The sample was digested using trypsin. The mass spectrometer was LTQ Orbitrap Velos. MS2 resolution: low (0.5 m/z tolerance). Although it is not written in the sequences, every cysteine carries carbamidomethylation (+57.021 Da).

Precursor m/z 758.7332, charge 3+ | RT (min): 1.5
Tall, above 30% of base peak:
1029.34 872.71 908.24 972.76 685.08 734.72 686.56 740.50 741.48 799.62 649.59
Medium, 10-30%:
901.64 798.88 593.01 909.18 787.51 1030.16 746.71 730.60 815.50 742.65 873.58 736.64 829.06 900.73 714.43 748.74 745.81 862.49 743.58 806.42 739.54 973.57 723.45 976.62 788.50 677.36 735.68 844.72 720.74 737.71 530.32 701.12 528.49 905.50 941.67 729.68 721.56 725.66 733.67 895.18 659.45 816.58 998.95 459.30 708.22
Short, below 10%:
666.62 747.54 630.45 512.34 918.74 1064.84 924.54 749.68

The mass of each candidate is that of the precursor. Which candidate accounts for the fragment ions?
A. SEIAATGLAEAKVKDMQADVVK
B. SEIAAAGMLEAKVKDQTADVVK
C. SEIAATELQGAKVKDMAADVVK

SEIAATGLAEAKVKDMQADVVK, listed as A.

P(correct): 99%
Fragment assignments:
m/z 630.45: b7
m/z 659.45: y6
m/z 666.62: y12²⁺
m/z 799.62: b16-H2O²⁺
m/z 872.71: b17²⁺
m/z 905.50: y8
m/z 908.24: b18²⁺
m/z 972.76: y19²⁺
m/z 1029.34: y20²⁺
m/z 1064.84: b21²⁺